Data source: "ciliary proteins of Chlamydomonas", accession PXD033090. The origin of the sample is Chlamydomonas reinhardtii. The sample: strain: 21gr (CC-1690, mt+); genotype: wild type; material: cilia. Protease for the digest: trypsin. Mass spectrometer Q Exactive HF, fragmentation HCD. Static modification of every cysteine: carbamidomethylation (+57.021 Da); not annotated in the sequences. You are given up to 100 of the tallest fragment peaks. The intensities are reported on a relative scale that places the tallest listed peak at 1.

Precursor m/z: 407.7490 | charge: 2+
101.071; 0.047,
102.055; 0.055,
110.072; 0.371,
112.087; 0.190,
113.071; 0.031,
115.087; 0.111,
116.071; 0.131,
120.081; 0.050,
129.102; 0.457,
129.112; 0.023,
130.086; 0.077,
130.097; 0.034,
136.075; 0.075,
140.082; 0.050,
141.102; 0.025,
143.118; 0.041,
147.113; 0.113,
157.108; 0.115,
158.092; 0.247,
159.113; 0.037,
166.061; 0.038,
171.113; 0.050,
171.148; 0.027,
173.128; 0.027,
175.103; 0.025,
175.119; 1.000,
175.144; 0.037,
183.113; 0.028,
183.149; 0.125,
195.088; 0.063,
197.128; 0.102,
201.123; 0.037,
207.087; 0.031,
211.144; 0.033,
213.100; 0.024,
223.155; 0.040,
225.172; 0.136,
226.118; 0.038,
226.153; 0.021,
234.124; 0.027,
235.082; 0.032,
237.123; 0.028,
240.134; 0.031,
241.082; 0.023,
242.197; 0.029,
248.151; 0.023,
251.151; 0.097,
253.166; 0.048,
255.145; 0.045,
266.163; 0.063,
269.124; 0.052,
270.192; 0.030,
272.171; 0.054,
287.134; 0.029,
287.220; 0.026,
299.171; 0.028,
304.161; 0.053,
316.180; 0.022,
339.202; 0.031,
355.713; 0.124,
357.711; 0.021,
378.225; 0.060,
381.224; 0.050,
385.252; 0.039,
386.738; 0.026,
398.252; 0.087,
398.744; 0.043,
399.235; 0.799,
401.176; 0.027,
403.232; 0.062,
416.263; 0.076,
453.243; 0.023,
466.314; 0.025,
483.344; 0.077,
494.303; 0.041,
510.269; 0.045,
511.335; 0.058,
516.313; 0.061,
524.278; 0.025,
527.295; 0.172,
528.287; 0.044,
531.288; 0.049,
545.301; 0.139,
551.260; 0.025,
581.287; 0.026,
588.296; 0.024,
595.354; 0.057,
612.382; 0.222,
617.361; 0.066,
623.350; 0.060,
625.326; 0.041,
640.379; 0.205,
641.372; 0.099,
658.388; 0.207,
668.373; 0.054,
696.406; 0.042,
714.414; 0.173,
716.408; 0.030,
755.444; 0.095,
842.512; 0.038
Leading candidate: RIEAGLR (very likely)
Molecular formula: C34H63N13O10
Calculated mass: 813.4821 Da
Error: +1.7 ppm
Share of listed intensity explained: 46%
Bond coverage: 5 of 6
Neutral mass: 813.483 Da
Order not fixed by the main ion series: A4-G5
Ions assigned: 175.119 y(1) +R; 416.263 y(4) +AGL; 545.301 y(5) +E; 658.388 y(6) +I; 270.192 b(2) +RI; 399.235 b(3) +E; 527.295 b(5) +AG; 640.379 b(6) +L; 157.108 y(1)-H2O; 158.092 y(1)-NH3; 398.252 y(4)-H2O; 253.166 b(2)-NH3; 381.224 b(3)-H2O; 453.243 b(4)-NH3; 510.269 b(5)-NH3; 255.145 b(5)-H2O²⁺; 623.350 b(6)-NH3; 129.112 a(1); 242.197 a(2); 612.382 a(6); 398.744 parent-H2O²⁺; 102.055 E immonium; 112.087 R-NH3 immonium